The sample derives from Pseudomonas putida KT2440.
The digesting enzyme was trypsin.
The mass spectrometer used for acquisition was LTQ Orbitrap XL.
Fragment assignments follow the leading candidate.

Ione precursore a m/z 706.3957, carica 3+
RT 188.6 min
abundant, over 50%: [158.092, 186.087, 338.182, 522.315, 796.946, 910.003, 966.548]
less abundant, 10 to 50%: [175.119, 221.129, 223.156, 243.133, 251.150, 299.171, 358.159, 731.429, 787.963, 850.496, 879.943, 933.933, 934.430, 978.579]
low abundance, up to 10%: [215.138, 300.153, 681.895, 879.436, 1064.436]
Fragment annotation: a2 158.09, y1 175.12, b2 186.09, EI-CO internal 215.14, LH-CO internal 223.16, EI internal 243.13, LH internal 251.15, b3 299.17, ALD internal 300.15, LDE internal 358.16, y4 522.32, y12++ 681.90, y13++ 731.43, y7 850.50, y16++ 910.00, y17++ 966.55, y8 978.58
Call: NALDEIVVDGIKTNIPLHR, 0.99
Elemental formula: C93H157N27O29
Monoisotopic mass: 2116.1641 Da
Precursor error: +0.6 ppm
Backbone bonds with an ion: 8 of 18
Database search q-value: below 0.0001
From protein: Biotin carboxylase (accC, Q88QD6)
Location: 407-425
Species: Pseudomonas putida
Observed mass: 2116.165 Da